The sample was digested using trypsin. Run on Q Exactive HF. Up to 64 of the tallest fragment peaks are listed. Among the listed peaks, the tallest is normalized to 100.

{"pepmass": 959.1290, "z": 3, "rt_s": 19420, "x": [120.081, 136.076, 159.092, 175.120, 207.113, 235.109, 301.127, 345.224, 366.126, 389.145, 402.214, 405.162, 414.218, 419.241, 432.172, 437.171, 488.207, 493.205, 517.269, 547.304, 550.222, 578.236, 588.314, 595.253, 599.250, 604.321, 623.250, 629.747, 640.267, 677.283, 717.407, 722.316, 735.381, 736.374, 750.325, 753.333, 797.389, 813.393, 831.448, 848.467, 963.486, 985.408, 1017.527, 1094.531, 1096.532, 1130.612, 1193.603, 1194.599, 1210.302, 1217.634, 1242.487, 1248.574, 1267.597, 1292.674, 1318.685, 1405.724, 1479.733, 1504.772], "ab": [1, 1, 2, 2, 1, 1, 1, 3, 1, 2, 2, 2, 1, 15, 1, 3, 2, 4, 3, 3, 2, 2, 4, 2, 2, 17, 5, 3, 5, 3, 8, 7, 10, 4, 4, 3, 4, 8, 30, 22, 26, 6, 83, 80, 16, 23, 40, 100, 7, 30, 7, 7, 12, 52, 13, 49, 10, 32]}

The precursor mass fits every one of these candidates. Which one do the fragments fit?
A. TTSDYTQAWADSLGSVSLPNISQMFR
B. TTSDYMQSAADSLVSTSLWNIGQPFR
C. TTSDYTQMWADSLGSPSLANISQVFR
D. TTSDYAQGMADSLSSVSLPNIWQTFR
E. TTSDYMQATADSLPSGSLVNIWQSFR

Option: B; peptide: TTSDYMQSAADSLVSTSLWNIGQPFR. Matched b and y ions by option: 2 for A, 12 for B, 2 for C, 2 for D and 2 for E.

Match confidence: 0.99
Ion assignments:
y8 1017.527
y12 1405.724
y10 1217.634
y7 831.448
y9 1130.612
y5 604.321
y3 419.241
y11 1318.685
y6 717.407
y4 547.304
b5-18 550.222
y3-17 402.214
y1 175.120
b4 405.162
W immonium 159.092
Y immonium 136.076
int(WN) 301.127
F immonium 120.081
Probable second peptide in the scan: YASDWVVMDLFAGDVAR, 2+, precursor 957.96. Ions: b2 235.109, y3 345.224, b4 437.171, y6 588.314, b5 623.250, b6 722.316, y7 735.381, y8 848.467, y9 963.486, y10 1094.531, y11 1193.603, y12 1292.674